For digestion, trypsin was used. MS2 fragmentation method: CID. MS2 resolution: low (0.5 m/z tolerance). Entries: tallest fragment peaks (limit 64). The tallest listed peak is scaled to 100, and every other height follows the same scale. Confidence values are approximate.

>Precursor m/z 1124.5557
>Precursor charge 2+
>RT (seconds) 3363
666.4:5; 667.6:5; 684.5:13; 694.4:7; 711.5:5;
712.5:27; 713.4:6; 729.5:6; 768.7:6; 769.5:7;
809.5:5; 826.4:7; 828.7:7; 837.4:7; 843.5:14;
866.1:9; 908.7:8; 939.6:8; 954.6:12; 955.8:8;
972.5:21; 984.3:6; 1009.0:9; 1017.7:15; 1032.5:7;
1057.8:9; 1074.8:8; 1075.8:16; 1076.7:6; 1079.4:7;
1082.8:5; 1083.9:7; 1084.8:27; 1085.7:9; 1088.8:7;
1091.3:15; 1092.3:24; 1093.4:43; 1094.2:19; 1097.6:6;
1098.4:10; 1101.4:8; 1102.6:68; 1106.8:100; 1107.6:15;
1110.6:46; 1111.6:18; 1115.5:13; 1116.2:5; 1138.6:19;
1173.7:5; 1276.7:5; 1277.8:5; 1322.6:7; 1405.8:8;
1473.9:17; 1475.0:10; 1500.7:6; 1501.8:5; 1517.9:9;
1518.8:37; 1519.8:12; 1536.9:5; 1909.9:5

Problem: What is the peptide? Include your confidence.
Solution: LTGVFGHPVSDR(+10)ENSMTAGPR(+10)
How sure: secure

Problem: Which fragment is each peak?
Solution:
- 1110.6: b(11)
- 1518.8: y(14)-H2O
- 712.5: b(7)
- 972.5: y(9)
- 1138.6: y(10)
- 1111.6: b(11) 13C
- 1017.7: y(19) 2+
- 843.5: y(8)
- 684.5: a(7)
- 1115.5: p-H2O 2+
- 866.1: y(16) 2+
- 908.7: b(9)
- 939.6: y(17) 2+
- 1405.8: b(13)
- 826.4: y(8)-NH3
- 694.4: b(7)-H2O
- 1322.6: y(12)-H2O
- 837.4: y(15) 2+
- 713.4: b(7) 13C
- 729.5: y(7)
- 1909.9: b(18)
- 809.5: b(8)
- 1276.7: b(12)
- 1536.9: y(14)
- 1277.8: b(12) 13C

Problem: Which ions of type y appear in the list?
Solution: y7, y8, y9, y10, y14, y15, y16, y17 and y19.

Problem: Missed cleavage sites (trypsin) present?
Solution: No, none.